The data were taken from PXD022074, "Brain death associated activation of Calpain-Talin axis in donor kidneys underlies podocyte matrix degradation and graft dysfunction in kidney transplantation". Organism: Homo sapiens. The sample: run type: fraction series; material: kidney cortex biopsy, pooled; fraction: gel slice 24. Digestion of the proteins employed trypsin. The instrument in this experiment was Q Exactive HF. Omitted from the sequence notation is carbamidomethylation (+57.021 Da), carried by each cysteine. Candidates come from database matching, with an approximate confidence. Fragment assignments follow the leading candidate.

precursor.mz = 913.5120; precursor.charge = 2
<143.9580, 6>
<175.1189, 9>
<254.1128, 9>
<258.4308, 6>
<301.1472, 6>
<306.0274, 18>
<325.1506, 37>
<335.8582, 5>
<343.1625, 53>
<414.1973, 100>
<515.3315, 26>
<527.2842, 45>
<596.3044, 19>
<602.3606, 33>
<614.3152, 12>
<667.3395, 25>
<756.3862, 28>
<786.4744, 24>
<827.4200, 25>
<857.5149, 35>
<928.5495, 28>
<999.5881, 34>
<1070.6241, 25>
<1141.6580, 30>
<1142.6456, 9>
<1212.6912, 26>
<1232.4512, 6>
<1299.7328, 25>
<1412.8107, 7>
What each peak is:
175.1189 → y(1)+
254.1128 → b(3)-H2O+
301.1472 → internal ASAA
325.1506 → b(4)-H2O+
343.1625 → b(4)+
414.1973 → b(5)+
515.3315 → y(5)+
527.2842 → b(6)+
596.3044 → b(7)-H2O+
602.3606 → y(6)+
614.3152 → b(7)+
667.3395 → b(8)-H2O+
756.3862 → b(9)+
786.4744 → y(8)+
827.4200 → b(10)+
857.5149 → y(9)+
928.5495 → y(10)+
999.5881 → y(11)+
1070.6241 → y(12)+
1141.6580 → y(13)+
1212.6912 → y(14)+
1299.7328 → y(15)+
1412.8107 → y(16)+
Possible identities:
- (+42.01)-AASAALSAAAAAAALSGLAVR | high
PTMs: acetylation on the N-terminus; Elemental formula: C78H136N24O26; Error: +2.0 ppm; Intensity explained: 93%; Bond coverage: 13 of 20; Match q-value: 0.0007; Protein match: Small integral membrane protein 10-like protein 2A (SMIM10L2A, P0DMW4); Position in protein: 2-22; Organism: Homo sapiens; Neutral mass: 1825.009 Da; Order not shown by the fragments: A1-A4, A14-L15, G17-V20